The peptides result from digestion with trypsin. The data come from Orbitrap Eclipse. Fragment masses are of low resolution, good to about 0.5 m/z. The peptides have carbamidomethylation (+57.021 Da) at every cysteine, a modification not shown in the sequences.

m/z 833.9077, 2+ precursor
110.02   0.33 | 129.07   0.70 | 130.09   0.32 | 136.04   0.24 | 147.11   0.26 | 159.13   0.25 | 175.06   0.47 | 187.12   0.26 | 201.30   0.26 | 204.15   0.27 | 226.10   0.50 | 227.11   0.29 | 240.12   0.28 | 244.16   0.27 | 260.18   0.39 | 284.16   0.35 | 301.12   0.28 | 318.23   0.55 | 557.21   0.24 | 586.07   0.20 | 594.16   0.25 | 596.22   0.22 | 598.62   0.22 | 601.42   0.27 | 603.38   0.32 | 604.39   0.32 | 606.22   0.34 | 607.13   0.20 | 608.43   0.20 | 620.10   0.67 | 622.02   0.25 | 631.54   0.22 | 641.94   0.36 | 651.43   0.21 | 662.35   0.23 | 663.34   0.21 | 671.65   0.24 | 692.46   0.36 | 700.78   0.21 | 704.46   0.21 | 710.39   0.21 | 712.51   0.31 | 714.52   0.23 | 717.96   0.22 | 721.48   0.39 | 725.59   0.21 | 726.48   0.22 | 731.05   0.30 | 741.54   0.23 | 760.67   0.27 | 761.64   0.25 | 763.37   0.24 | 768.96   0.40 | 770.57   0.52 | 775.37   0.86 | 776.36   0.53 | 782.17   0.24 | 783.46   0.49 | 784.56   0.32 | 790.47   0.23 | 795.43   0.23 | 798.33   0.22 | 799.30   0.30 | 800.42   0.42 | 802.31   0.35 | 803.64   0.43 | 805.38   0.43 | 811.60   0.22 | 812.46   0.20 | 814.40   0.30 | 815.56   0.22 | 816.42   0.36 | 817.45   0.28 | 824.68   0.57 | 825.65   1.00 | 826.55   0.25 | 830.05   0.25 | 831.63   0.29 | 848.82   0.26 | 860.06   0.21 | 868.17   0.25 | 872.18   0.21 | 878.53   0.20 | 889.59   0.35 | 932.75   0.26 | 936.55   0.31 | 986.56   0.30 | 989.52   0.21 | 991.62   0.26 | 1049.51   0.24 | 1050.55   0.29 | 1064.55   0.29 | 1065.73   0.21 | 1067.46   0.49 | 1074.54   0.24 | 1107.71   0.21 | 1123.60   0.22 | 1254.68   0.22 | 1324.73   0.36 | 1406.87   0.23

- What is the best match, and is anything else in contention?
  - GSVVEKYEGDWVNGK | 99%

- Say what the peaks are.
  147.11 y1; 204.15 y2; 318.23 y3; 603.38 y5; 775.37 y7; 1067.46 y9; 1324.73 y11; 712.51 y12++; 805.38 y14++; 244.16 b3; 763.37 b7; 1064.55 b10; 129.07 y1-H2O; 187.12 y2-NH3; 301.12 y3-NH3; 1049.51 y9-H2O; 226.10 b3-H2O; 824.68 precursor-H2O++; 136.04 Imm-Y; 159.13 Imm-W; 776.36 y7 13C; 1065.73 b10 13C

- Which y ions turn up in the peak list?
  y1, y2, y3, y5, y7, y9, y11, y12 and y14.

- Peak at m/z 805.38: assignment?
  m/z 805.38 corresponds to y14++, i.e. the last 14 residues (SVVEKYEGDWVNGK), charge 2+.